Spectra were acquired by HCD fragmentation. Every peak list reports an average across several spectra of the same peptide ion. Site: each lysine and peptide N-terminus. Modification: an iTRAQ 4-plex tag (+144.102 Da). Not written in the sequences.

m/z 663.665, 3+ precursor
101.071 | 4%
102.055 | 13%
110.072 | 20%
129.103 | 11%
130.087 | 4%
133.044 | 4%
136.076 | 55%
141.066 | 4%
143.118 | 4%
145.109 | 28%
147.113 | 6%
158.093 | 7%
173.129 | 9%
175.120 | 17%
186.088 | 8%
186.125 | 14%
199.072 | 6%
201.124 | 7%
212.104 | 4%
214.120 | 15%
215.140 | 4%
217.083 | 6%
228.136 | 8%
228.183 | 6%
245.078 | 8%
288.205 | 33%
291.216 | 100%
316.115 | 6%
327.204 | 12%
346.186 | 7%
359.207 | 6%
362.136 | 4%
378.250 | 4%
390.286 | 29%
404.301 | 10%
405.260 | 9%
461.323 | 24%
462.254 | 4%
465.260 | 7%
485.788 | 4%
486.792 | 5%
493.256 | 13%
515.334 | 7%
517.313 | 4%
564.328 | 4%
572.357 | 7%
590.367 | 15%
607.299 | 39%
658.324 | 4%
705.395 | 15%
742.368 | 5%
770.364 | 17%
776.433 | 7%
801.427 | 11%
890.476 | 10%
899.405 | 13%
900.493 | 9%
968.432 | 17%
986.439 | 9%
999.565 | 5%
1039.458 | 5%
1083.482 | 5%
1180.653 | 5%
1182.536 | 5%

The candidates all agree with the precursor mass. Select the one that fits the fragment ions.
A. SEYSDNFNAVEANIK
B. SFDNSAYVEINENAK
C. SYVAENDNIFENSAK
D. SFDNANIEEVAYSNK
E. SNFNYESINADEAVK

Candidate E, SNFNYESINADEAVK.

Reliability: 0.99
Fragment ions:
ion	m/z
y1	291.216
imm(Y)	136.076
b4	607.299
y2	390.286
whole tag	145.109
y3	461.323
b7-18	968.432
b5	770.364
y5	705.395
y4	590.367
b3	493.256
imm(E)	102.055
b6	899.405
y7	890.476
b7	986.439
SI-28 internal	173.129
NA internal	186.088
DE internal	245.078
IN internal	228.136
y6	776.433
a3	465.260
b2	346.186
SI internal	201.124
NA-28 internal	158.093
y4-18	572.357
ADE internal	316.115
ES internal	217.083
ES-18 internal	199.072
a5	742.368